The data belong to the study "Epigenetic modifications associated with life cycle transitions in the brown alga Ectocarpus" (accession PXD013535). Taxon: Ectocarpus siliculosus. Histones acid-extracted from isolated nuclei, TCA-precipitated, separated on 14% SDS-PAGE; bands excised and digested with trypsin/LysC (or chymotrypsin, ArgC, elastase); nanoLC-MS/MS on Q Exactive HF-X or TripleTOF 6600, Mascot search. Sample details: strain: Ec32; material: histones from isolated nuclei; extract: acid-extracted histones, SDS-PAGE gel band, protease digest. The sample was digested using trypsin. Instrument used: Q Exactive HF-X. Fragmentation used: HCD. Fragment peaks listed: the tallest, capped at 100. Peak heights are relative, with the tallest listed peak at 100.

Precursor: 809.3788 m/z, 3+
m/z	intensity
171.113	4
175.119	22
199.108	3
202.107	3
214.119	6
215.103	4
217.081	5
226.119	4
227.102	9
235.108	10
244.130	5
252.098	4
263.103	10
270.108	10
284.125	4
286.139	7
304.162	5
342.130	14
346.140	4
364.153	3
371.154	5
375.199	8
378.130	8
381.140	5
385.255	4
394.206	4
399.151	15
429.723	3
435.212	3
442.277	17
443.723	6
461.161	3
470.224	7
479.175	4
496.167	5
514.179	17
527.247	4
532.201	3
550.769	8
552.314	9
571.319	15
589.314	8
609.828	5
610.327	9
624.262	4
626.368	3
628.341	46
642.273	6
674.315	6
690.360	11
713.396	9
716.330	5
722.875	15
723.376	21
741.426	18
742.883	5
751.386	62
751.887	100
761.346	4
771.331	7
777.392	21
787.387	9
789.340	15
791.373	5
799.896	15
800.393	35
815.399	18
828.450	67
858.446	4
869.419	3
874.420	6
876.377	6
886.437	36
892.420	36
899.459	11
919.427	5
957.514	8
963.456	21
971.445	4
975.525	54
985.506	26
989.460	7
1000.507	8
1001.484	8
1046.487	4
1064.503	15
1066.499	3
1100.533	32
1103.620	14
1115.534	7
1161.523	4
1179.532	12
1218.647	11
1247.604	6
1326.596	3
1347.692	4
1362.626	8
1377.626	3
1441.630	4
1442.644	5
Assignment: VNSGRDSVAVDFDTADSTM(ox)GPLR
How sure: confident, 99%
Could also be: n/a
Mods: oxidation on M19; Cleavages seen: 16 of 22; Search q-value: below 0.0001; From protein: Adhesin domain-containing protein (Esi_0024_0144, D8LJ91); Position in protein: 137-159; Residues the ladder does not order: V1-N2, S3-S7, P21-L22
Peak assignments: y1 = 175.119; b2 = 214.119; b3-NH3 = 284.125; internal AVD = 286.139; internal FDT-H2O = 346.140; internal FDT = 364.153; internal DFD = 378.130; y3 = 385.255; b9-NH3++ = 435.212; y4 = 442.277; b9++ = 443.723; internal DFDT = 479.175; b11++ = 550.769; y5 = 589.314; y6 = 690.360; y7-CH4SO = 713.396; b7 = 716.330; y7 = 777.392; b8 = 815.399; a9 = 858.446; b9 = 886.437; y8 = 892.420; y9-CH4SO = 899.459; a10 = 957.514; y9 = 963.456; b10 = 985.506; y10-CH4SO = 1000.507; y10-H2O = 1046.487; y10 = 1064.503; b11 = 1100.533; y11-CH4SO = 1115.534; y11-H2O = 1161.523; y11 = 1179.532; b12 = 1247.604; y12 = 1326.596; b13 = 1362.626; y13-CH4SO = 1377.626; y13 = 1441.630; y13 isotope = 1442.644